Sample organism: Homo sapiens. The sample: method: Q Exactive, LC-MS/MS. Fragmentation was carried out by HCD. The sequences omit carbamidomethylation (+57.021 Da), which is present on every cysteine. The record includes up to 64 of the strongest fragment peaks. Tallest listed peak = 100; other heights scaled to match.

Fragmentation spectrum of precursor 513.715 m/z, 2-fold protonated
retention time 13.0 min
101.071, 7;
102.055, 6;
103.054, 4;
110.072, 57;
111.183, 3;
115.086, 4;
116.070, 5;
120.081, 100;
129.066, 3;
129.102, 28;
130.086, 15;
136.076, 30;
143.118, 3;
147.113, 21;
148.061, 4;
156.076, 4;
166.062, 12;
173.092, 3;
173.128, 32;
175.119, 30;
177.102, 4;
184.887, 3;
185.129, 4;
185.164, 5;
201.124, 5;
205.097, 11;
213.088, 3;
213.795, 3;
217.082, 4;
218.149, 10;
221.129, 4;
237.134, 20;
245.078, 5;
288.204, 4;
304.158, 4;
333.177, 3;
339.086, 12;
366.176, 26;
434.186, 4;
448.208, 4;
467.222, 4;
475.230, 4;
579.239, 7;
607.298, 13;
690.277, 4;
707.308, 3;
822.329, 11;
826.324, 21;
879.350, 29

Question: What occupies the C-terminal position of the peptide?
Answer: K, that is, lysine.

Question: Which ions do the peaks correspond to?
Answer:
101.071 imm. Q
120.081 imm. F
129.102 y1-18
130.086 y1-17
147.113 y1
177.102 a2
201.124 y2-17
205.097 b2
218.149 y2
333.177 y3
448.208 y4
579.239 y5
690.277 y6-17
707.308 y6
822.329 y7
879.350 y8

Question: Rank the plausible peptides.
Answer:
* FGDQMDN(deam)AK	99%